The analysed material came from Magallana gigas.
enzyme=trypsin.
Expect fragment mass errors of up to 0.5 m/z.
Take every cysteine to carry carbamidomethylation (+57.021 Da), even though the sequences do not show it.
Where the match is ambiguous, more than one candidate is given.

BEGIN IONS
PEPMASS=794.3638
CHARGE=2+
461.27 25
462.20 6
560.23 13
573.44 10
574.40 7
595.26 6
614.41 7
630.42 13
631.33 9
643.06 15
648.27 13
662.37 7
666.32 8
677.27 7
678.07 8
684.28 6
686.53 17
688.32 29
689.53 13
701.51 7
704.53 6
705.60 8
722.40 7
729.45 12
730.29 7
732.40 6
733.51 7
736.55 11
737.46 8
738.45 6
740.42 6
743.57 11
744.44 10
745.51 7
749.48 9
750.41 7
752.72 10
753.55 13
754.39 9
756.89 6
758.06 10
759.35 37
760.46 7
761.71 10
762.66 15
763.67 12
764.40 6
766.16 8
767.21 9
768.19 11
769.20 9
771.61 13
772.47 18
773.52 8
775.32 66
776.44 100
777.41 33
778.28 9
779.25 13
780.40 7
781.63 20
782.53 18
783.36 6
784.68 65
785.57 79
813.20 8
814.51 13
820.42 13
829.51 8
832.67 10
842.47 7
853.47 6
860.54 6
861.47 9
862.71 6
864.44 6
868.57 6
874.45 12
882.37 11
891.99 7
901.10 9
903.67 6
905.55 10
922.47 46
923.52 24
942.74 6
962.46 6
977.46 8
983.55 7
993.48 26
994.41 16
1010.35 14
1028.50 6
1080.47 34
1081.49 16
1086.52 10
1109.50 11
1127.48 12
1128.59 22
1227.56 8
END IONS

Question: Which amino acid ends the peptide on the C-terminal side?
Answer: K, lysine.

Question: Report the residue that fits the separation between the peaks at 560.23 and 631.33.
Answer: Spacing 71.10 -> alanine (A), residue mass 71.04.

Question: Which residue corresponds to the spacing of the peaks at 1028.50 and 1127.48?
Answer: A difference of 98.98 is observed; it matches valine (V), residue mass 99.07.

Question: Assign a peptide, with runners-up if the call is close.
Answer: {"SEGSFSAFSGAVGQEK": 0.99}

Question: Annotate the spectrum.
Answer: 461.27 is y4, 560.23 is y5 +V, 631.33 is y6 +A, 688.32 is y7 +G, 775.32 is y8 +S, 922.47 is y9 +F, 993.48 is y10 +A, 1080.47 is y11 +S, 1227.56 is y12 +F, 686.53 is y14(2+) +GS, 595.26 is b6, 666.32 is b7 +A, 1028.50 is b11, 1127.48 is b12 +V, 648.27 is b7-H2O, 882.37 is b9-H2O, 1010.35 is b11-H2O, 1109.50 is b12-H2O, 785.57 is parent-H2O(2+), 462.20 is y4 M+1, 923.52 is y9 M+1, 994.41 is y10 M+1, 1081.49 is y11 M+1

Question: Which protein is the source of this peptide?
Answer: ubiquitinyl hydrolase 1 (A0A8W8NKK7), residues 977 to 992; the same sequence is also encoded elsewhere (other genes: 3).

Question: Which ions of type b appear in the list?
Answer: b6, b7, b11 and b12.